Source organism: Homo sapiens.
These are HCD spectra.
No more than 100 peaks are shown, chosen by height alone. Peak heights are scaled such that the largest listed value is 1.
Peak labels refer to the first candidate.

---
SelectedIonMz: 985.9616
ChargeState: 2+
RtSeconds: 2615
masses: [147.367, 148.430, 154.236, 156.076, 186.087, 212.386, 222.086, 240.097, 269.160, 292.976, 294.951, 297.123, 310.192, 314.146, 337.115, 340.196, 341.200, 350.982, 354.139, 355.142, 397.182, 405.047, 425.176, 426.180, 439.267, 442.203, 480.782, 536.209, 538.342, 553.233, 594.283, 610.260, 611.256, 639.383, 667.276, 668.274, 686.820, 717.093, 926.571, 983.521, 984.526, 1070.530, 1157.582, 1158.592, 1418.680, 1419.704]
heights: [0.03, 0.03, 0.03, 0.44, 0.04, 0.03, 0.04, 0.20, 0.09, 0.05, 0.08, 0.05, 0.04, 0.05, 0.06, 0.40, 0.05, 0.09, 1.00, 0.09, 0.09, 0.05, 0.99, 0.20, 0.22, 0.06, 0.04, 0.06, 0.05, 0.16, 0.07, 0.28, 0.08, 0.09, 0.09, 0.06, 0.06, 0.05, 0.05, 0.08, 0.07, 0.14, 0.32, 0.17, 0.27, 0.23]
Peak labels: y1 +H 156.076, y2 +L 269.160, y3 +A 340.196, y4 +V 439.267, y5 +V 538.342, y6 +T 639.383, y9 +TQD 983.521, y10 +S 1070.530, y11 +S 1157.582, y14 +GGF 1418.680, b2 +[-17.0265]-QQ 240.097, b3 +N 354.139, b4 +A 425.176, b5 +Q 553.233, b6 +G 610.260, b7 +G 667.276, b2-H2O 222.086, b3-NH3 337.115, b5-NH3 536.209, a4 397.182, internal NA 186.087, internal QNA 314.146, internal QNAQ 442.203, y3 iso1 341.200, b3 iso1 355.142, b4 iso1 426.180, b7 iso1 668.274, y9 iso1 984.526, y11 iso1 1158.592
Top candidate: [-17.0265]-QQNAQGGFSSTQDTVVALH (very high, 99%)
Modified residues: cyclisation to pyroglutamate on the N-terminus
Formula: C83H127N25O31
Theoretical neutral mass: 1969.9130 Da
Share of listed intensity explained: 85%
Precursor neutral mass: 1969.909 Da